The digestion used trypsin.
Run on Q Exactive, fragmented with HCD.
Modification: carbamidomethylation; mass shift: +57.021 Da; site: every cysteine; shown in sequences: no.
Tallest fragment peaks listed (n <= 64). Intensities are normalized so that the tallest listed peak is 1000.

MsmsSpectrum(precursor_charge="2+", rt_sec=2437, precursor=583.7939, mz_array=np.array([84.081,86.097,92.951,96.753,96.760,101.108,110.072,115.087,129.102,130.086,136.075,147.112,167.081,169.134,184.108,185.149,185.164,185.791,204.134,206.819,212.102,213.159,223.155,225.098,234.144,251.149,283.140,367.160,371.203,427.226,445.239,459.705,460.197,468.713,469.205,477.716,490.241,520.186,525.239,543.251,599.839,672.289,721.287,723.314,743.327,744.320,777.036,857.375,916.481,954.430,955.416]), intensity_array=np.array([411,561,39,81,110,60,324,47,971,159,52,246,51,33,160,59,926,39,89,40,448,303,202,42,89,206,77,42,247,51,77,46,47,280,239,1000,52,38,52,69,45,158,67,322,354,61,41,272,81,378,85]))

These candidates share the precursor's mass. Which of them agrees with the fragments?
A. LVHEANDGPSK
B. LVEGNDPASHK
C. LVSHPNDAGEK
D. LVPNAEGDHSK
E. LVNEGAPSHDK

Option: D; peptide: LVPNAEGDHSK. Per candidate, the matched b and y ions number 5 for A, 5 for B, 4 for C, 10 for D and 4 for E.

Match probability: 99%
Ions assigned:
147.11	y1
234.14	y2
371.20	y3
543.25	y5
672.29	y6
743.33	y7
857.38	y8
954.43	y9
477.72	y9^2
213.16	b2
129.10	y1-H2O
130.09	y1-NH3
469.21	y4-NH3
525.24	y5-H2O
468.71	y9-H2O^2
185.16	a2
184.11	internal PN-CO
212.10	internal PN
225.10	internal HS
283.14	internal PNA
84.08	immonium K-NH3
86.10	immonium L/I
101.11	immonium K
110.07	immonium H